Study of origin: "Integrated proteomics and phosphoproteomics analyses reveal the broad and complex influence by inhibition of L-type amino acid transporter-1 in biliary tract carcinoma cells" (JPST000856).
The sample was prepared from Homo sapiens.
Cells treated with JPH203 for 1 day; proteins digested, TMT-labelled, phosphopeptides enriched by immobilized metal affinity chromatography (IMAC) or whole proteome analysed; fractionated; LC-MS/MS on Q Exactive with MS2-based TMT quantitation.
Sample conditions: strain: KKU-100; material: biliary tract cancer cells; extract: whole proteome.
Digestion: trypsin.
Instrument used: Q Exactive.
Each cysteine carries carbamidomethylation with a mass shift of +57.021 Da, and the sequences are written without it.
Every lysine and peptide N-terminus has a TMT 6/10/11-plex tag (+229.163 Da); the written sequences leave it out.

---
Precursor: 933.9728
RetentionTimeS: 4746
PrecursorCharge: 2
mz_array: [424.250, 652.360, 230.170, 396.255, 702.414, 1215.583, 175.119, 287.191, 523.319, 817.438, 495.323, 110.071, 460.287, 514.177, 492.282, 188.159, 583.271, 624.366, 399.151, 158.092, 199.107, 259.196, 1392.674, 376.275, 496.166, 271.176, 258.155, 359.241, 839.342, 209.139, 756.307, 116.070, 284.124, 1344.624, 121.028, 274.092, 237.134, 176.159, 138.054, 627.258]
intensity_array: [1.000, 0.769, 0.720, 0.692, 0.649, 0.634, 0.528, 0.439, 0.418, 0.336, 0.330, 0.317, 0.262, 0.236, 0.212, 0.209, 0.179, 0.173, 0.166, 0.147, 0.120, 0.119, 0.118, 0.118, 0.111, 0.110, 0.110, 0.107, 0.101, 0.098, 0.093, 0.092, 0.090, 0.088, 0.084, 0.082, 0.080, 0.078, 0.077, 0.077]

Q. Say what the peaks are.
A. 175.12 is y(1) +R, 359.24 is y(3) +AL, 460.29 is y(4) +T, 702.41 is y(6) +LE, 817.44 is y(7) +D, 1215.58 is y(11), 1344.62 is y(12) +E, 287.19 is b(1) +G, 424.25 is b(2) +H, 523.32 is b(3) +V, 652.36 is b(4) +E, 583.27 is b(9)(2+), 158.09 is y(1)-NH3, 271.18 is y(2)-NH3, 259.20 is a(1), 396.26 is a(2), 495.32 is a(3), 624.37 is a(4), 209.14 is int HV-CO, 237.13 is int HV, 284.12 is int EPG, 399.15 is int PGED, 514.18 is int PGEDD, 627.26 is int PGEDDL, 110.07 is imm. H, 230.17 is cleaved tag

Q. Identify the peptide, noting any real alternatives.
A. GHVEPGEDDLETALR (confidence 0.99)

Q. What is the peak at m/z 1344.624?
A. m/z 1344.624: y(12), the last 12 residues (EPGEDDLETALR), charge 1+.

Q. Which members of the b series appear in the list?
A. b1, b2, b3, b4 and b9.

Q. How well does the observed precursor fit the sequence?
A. The error is -0.6 ppm, given a calculated m/z of 933.9734.